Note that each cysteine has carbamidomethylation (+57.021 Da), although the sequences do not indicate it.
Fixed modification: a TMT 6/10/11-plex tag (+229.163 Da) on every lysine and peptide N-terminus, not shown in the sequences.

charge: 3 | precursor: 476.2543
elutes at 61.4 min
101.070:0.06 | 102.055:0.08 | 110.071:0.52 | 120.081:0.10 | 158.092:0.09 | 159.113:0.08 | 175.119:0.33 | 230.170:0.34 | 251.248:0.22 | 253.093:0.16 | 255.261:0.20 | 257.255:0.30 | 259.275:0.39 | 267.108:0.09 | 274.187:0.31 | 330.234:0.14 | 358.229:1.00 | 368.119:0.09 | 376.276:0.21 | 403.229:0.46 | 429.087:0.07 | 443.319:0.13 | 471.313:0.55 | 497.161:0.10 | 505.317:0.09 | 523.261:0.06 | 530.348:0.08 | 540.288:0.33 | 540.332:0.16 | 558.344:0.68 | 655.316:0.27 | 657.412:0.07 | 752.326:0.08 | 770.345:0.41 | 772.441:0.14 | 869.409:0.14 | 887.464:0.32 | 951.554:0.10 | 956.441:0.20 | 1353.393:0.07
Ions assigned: 175.119 y1; 274.187 y2; 403.229 y3; 540.288 y4; 655.316 y5; 770.345 y6; 869.409 y7; 956.441 y8; 358.229 b1; 471.313 b2; 558.344 b3; 657.412 b4; 772.441 b5; 887.464 b6; 158.092 y1-NH3; 523.261 y4-NH3; 752.326 y6-H2O; 540.332 b3-H2O; 330.234 a1; 443.319 a2; 530.348 a3; 253.093 int. DH; 267.108 int. HE; 368.119 int. DDH; 497.161 int. DDHE; 101.070 immonium Q; 102.055 immonium E; 110.071 immonium H; 230.170 whole tag
Candidates: {"QLSVDDHEVR": 0.99}
PTMs: only the fixed ones | Monoisotopic mass: 1425.7415 Da | Mass error: -0.3 ppm | Cleavages seen: 9 of 9 | Precursor neutral mass: 1425.741 Da

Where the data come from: Sample source (organism): Mytilus galloprovincialis. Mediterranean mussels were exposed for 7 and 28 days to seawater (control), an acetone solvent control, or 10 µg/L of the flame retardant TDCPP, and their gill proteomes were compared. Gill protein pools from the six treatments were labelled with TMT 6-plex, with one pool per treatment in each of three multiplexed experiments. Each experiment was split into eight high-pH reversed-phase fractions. Sample details: run type: fraction series; material: gills; mixed conditions: control, solvent control (acetone) and TDCPP 10 µg/L at 7 and 28 days; extract: high pH reversed-phase peptide fraction; fraction: fraction 1. The digestion used trypsin. The spectra were recorded on LTQ Orbitrap Elite.